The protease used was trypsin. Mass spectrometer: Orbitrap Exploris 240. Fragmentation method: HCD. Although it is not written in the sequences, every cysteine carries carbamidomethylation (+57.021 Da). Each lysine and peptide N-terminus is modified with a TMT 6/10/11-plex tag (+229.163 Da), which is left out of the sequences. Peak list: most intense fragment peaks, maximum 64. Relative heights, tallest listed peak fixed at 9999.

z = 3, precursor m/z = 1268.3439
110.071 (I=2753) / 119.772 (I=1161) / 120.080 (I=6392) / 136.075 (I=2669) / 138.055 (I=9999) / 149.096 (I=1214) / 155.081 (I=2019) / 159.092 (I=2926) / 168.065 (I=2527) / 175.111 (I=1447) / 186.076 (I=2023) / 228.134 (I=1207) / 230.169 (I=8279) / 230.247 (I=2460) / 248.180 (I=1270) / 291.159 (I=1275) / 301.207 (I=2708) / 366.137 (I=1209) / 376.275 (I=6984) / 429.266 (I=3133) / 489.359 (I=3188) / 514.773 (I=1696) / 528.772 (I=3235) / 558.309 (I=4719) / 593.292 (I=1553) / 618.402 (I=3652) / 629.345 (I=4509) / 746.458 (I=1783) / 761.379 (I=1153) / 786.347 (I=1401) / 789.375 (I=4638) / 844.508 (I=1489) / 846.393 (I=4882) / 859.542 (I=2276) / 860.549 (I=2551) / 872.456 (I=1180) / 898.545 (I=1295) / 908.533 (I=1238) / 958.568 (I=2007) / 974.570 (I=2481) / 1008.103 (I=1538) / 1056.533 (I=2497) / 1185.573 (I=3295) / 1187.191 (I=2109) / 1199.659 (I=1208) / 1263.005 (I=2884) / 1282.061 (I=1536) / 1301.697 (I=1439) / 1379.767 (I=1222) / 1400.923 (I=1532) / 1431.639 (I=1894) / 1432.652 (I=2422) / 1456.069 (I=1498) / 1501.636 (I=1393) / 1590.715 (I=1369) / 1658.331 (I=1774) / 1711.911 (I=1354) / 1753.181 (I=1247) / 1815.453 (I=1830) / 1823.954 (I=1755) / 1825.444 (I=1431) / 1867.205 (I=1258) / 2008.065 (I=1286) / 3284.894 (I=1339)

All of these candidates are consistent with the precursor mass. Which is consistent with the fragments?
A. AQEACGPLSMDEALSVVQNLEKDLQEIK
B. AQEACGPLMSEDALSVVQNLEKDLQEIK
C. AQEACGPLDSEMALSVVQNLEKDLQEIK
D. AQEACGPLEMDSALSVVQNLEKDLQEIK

D, which is AQEACGPLEMDSALSVVQNLEKDLQEIK.

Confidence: 0.99
Explained peaks: y1+ (376.28), y2+ (489.36), y3+ (618.40), y4+ (746.46), y5+ (859.54), y6+ (974.57), y10++ (844.51), y11++ (908.53), b1+ (301.21), b2+ (429.27), b3+ (558.31), b4+ (629.35), b5+ (789.38), b6+ (846.39), b8+ (1056.53), b9+ (1185.57), b11+ (1431.64), b12-NH3+ (1501.64), a5+ (761.38), cleaved tag (230.17), b11+ isotope (1432.65)